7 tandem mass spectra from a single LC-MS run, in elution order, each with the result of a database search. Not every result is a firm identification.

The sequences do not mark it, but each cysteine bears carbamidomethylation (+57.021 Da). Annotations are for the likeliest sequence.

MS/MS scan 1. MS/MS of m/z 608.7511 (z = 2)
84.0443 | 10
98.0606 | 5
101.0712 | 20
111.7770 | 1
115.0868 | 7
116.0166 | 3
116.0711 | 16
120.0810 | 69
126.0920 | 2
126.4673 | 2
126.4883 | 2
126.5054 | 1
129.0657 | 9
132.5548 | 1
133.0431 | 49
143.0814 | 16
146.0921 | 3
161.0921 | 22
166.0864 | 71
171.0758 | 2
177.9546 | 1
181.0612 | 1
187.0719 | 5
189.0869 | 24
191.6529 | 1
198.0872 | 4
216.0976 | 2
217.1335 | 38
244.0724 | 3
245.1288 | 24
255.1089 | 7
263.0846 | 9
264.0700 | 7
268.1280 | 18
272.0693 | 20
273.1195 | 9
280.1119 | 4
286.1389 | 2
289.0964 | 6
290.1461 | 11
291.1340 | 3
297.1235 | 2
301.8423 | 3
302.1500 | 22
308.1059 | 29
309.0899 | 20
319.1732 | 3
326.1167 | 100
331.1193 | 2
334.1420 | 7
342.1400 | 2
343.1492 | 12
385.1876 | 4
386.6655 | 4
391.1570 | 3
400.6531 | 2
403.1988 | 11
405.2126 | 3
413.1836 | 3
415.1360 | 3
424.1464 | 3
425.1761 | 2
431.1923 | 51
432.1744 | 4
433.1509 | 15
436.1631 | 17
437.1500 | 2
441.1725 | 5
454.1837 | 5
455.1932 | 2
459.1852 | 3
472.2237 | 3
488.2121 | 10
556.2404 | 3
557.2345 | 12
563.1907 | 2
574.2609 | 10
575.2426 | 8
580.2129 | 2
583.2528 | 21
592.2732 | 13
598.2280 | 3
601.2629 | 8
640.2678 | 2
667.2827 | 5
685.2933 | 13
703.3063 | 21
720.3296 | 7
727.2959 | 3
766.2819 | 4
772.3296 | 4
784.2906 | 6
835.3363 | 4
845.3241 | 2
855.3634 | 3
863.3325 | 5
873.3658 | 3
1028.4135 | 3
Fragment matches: 84.0443 (immonium E-18), 101.0712 (immonium Q), 120.0810 (immonium F), 133.0431 (immonium C(cam)), 161.0921 (a2), 166.0864 (y1), 171.0758 (b2-18), 189.0869 (b2), 255.1089 (int GSQ-18), 268.1280 (b3-18), 273.1195 (int GSQ), 286.1389 (b3), 302.1500 (int PFG), 308.1059 (y2-18), 326.1167 (y2), 334.1420 (int FGE), 403.1988 (int TPFG), 431.1923 (int PFGE), 433.1509 (int GSQC), 436.1631 (y3-18), 437.1500 (y3-17), 472.2237 (b5-18), 488.2121 (int PFGEG), 575.2426 (int PFGEGS), 580.2129 (y5-18), 598.2280 (y5), 601.2629 (b6-18), 766.2819 (y7-18), 784.2906 (y7), 873.3658 (b9-18), 1028.4135 (y9)
Best candidate: STPFGEGSQCF
Conf.: firm
Runners-up: none in contention

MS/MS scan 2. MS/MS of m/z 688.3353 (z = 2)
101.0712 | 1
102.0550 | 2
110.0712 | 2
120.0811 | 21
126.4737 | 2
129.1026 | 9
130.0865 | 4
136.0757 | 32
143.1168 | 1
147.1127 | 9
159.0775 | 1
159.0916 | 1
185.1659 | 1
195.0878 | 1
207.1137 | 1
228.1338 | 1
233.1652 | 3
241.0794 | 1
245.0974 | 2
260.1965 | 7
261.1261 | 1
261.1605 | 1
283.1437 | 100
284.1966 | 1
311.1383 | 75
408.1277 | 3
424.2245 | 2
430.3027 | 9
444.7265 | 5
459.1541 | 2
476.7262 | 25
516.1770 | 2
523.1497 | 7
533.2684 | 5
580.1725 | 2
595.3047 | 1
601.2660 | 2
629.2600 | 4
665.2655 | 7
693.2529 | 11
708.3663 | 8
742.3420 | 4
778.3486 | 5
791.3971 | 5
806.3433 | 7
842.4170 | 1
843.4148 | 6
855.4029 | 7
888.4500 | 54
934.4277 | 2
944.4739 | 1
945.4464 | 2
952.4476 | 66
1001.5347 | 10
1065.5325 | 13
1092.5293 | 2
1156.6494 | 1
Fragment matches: 120.0811 (immonium F), 129.1026 (y1-18), 130.0865 (y1-17), 136.0757 (immonium Y), 147.1127 (y1), 233.1652 (int FL-28), 245.0974 (int PM[Oxidation]), 260.1965 (y2), 261.1605 (int FL), 283.1437 (a2), 284.1966 (int GIL), 311.1383 (b2), 408.1277 (int PM[Oxidation]M[Dioxidation]), 424.2245 (b3), 430.3027 (y4), 444.7265 (y8-64^2), 476.7262 (y8^2), 523.1497 (int PM[Oxidation]M[Dioxidation]D), 533.2684 (y9^2), 580.1725 (int PM[Oxidation]M[Dioxidation]DG), 708.3663 (y6), 791.3971 (y7-64), 855.4029 (y7), 888.4500 (y8-64), 934.4277 (y8-18), 952.4476 (y8), 1001.5347 (y9-64), 1065.5325 (y9)
Best candidate: YFLPM[Oxidation]M[Dioxidation]DGILK
Conf.: good
Runners-up: none in contention

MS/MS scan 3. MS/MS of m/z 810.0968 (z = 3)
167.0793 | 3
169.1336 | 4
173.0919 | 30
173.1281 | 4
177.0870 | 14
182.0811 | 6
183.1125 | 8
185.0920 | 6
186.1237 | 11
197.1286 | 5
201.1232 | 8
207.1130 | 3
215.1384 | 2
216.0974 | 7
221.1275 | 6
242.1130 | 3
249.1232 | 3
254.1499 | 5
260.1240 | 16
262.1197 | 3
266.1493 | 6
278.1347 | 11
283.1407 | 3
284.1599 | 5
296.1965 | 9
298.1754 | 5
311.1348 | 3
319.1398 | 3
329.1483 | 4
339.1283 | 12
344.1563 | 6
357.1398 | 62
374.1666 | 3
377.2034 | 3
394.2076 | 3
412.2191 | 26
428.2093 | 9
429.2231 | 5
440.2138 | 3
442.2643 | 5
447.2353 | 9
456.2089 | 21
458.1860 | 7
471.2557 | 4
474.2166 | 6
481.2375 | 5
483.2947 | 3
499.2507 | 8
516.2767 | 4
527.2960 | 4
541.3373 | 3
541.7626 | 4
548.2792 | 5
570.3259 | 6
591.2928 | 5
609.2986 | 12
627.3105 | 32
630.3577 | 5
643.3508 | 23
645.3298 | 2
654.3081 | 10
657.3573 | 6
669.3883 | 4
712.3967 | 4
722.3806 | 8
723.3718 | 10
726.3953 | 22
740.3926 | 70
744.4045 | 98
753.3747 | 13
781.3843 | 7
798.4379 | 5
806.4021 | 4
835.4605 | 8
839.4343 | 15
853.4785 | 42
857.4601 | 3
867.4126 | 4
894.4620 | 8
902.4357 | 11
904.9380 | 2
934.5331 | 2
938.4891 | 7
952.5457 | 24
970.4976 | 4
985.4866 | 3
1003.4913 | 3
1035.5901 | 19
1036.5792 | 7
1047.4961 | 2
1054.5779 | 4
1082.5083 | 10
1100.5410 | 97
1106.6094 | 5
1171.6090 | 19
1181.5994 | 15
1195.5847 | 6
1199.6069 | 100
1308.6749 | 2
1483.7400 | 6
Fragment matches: 177.0870 (y2), 242.1130 (int PGS), 260.1240 (y3-18), 262.1197 (b3), 266.1493 (int VPS-18), 278.1347 (y3), 284.1599 (int VPS), 298.1754 (int PVT), 319.1398 (b4), 344.1563 (int QSQ), 357.1398 (int PGSD), 377.2034 (y4), 412.2191 (int PSVQ), 429.2231 (b5-18), 442.2643 (int SQII), 447.2353 (b5), 456.2089 (int PGSDV), 499.2507 (int PSVQS), 541.7626 (b12-18^2), 627.3105 (int PSVQSQ), 643.3508 (b7), 726.3953 (b8-18), 744.4045 (b8), 904.9380 (b19-17^2), 1100.5410 (b12), 1171.6090 (a13), 1181.5994 (b13-18), 1199.6069 (b13)
Best candidate: GGFGKPVTPGSDVPSVQSQIIVTAS
Conf.: good
Runners-up: none in contention

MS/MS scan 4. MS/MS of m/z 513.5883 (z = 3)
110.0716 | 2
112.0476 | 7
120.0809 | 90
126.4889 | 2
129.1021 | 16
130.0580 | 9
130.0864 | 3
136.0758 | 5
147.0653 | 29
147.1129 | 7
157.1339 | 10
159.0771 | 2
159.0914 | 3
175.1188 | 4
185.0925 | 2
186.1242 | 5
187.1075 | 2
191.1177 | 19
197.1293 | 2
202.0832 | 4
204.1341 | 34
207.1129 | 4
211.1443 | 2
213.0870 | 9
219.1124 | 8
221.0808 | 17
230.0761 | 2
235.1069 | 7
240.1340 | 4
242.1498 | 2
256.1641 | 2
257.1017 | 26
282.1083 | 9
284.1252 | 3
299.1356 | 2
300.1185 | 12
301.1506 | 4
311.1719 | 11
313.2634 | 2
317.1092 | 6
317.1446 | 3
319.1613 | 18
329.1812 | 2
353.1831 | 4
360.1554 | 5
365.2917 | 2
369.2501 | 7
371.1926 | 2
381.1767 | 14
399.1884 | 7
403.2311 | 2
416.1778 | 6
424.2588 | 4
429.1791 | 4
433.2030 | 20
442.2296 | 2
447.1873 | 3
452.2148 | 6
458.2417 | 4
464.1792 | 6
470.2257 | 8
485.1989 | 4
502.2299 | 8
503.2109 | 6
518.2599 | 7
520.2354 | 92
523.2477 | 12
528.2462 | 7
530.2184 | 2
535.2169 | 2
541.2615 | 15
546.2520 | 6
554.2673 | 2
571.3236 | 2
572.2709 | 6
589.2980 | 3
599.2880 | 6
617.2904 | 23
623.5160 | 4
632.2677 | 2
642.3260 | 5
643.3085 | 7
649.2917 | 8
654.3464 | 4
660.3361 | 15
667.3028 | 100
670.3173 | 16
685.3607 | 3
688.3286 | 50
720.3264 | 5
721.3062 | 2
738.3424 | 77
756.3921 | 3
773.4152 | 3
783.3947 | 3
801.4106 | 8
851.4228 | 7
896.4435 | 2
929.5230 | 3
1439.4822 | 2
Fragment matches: 120.0809 (immonium F), 129.1021 (y1-18), 130.0864 (y1-17), 147.1129 (y1), 185.0925 (int PD-28), 186.1242 (y2-18), 187.1075 (y2-17), 191.1177 (int AF-28), 202.0832 (int SN), 204.1341 (y2), 207.1129 (int FS-28), 213.0870 (int PD), 219.1124 (int AF), 230.0761 (int NN[Deamidated]), 235.1069 (int FS), 242.1498 (int VAA), 256.1641 (int AAL), 282.1083 (int PDS-18), 300.1185 (int PDS), 301.1506 (y3-18), 317.1092 (int SNN[Deamidated]), 319.1613 (y3), 329.1812 (int SVAA), 360.1554 (b3), 399.1884 (int PDSV), 403.2311 (int ALAF), 416.1778 (y4-17), 429.1791 (b4-18), 433.2030 (y4), 447.1873 (b4), 464.1792 (int FSNN[Deamidated]), 470.2257 (int PDSVA), 502.2299 (y5-18), 503.2109 (y5-17), 518.2599 (a5), 520.2354 (y5), 528.2462 (b5-18), 541.2615 (int PDSVAA), 546.2520 (b5), 589.2980 (a6), 599.2880 (b6-18), 617.2904 (b6), 649.2917 (y6-18), 660.3361 (a7), 667.3028 (y6), 670.3173 (b7-18), 688.3286 (b7), 720.3264 (y7-18), 721.3062 (y7-17), 738.3424 (y7), 773.4152 (a8), 783.3947 (b8-18), 801.4106 (b8), 851.4228 (y8)
Best candidate: FPDSVAALAFSNN[Deamidated]GK
Conf.: firm
Runners-up: none in contention

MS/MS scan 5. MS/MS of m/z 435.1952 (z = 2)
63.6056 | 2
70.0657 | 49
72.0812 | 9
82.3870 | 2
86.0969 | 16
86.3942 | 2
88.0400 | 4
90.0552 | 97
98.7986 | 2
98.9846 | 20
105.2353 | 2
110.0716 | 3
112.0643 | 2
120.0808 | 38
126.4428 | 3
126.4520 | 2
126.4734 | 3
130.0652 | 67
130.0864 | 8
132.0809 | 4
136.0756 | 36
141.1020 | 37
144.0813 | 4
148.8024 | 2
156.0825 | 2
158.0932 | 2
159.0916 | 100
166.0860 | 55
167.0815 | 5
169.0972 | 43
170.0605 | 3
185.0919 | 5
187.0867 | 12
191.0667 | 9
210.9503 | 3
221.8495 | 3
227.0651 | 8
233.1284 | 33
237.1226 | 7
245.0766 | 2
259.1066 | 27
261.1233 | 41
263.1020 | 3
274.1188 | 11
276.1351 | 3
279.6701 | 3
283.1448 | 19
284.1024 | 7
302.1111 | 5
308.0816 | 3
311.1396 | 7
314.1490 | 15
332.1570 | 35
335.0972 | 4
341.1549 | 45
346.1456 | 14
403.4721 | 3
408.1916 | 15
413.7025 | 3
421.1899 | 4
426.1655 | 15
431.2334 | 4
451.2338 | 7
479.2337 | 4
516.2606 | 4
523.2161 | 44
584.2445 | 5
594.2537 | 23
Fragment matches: 70.0657 (immonium P), 88.0400 (immonium D), 90.0552 (y1), 120.0808 (immonium F), 136.0756 (immonium Y), 141.1020 (a2), 159.0916 (immonium W), 169.0972 (b2), 233.1284 (int PY-28), 261.1233 (int PY), 263.1020 (int FD), 276.1351 (y2), 283.1448 (int YF-28), 311.1396 (int YF), 314.1490 (b3-18), 332.1570 (b3), 408.1916 (int PYF), 426.1655 (int YFD), 451.2338 (a4), 479.2337 (b4), 523.2161 (int PYFD), 594.2537 (b5)
Best candidate: APYFDWA
Conf.: good
Runners-up: none in contention

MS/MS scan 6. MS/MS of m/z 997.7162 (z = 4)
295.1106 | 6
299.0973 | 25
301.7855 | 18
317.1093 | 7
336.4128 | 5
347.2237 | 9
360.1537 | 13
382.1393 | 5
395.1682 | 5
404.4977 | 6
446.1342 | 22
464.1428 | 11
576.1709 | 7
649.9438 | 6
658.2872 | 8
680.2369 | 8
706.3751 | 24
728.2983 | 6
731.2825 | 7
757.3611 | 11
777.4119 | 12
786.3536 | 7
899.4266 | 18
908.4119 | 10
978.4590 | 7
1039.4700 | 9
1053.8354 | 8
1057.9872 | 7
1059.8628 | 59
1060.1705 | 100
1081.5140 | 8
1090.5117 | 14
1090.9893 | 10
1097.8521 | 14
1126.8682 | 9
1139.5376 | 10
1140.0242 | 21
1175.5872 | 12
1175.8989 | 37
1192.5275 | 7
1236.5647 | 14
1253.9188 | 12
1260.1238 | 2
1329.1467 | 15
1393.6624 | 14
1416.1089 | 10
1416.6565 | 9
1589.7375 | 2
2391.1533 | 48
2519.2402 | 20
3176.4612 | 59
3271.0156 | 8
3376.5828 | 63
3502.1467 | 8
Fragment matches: 295.1106 (int M[Oxidation]F), 299.0973 (b3-18), 317.1093 (b3), 347.2237 (y3), 360.1537 (int PFD), 382.1393 (int SM[Oxidation]F), 395.1682 (int EHQ), 446.1342 (b4-18), 464.1428 (b4), 680.2369 (b6-18), 706.3751 (y6), 777.4119 (y7), 786.3536 (int PFFEHQ), 899.4266 (y16-18^2), 908.4119 (y16^2), 1039.4700 (y18^2), 1081.5140 (y19-17^2), 1126.8682 (b29^3), 1139.5376 (y20^2), 1260.1238 (y22^2), 2391.1533 (y21), 2519.2402 (y22), 3176.4612 (y27), 3376.5828 (y29)
Best candidate: NDSM[Oxidation]FSLPFFEHQLVTYVTSDDRSTFEAPFDISK picked at isotope +1
Conf.: fair
Runners-up: NDSM[Oxidation]FSLPFFEHQ[Deamidated]LVTYVTSDDRSTFEAPFDISK [speculative]
Deamidation and a 13C precursor both add about 1 Da.

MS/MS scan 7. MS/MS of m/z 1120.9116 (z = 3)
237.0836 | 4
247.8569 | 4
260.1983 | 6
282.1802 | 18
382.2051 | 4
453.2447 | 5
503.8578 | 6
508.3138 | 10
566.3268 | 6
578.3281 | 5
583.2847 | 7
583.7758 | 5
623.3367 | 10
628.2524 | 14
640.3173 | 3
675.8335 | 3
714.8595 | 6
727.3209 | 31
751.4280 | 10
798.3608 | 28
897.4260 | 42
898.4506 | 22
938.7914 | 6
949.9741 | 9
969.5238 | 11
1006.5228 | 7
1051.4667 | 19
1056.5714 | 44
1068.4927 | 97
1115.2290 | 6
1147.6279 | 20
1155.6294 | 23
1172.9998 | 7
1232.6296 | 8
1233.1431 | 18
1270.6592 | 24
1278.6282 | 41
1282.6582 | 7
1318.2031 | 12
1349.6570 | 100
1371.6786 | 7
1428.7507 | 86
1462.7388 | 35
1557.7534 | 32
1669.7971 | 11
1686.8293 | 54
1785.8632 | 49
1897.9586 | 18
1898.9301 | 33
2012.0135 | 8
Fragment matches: 260.1983 (y2), 282.1802 (int PIA), 382.2051 (int GNPI), 508.3138 (y4), 578.3281 (y10^2), 583.2847 (b12^2), 623.3367 (y5), 628.2524 (b6), 714.8595 (y13^2), 727.3209 (b7), 751.4280 (y6), 798.3608 (b8), 897.4260 (b9), 949.9741 (y17^2), 969.5238 (y8), 1006.5228 (y18^2), 1051.4667 (b11-17), 1056.5714 (y9), 1068.4927 (b11), 1115.2290 (precursor-17^3), 1155.6294 (y10), 1232.6296 (y23^2), 1270.6592 (y11), 1278.6282 (b13), 1349.6570 (b14), 1428.7507 (y13), 1462.7388 (b15), 1557.7534 (y14), 1669.7971 (y15-17), 1686.8293 (y15), 1785.8632 (y16), 1898.9301 (y17), 2012.0135 (y18)
Best candidate: [Glu->pyro-Glu]-ESGEKDVAVGNPIAILVEEGTDVSAFKDFTLK
Conf.: tentative
Runners-up: none in contention

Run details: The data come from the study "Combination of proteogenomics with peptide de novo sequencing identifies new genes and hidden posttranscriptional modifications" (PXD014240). Source species: Sordaria macrospora. Sample conditions: strain: R19027 (wild type); genotype: wild type; genome: PRJNA391581; material: mycelium; time: 7 days; medium: BMM liquid medium; method: trypsin digestion, pH 8. The protease here was trypsin.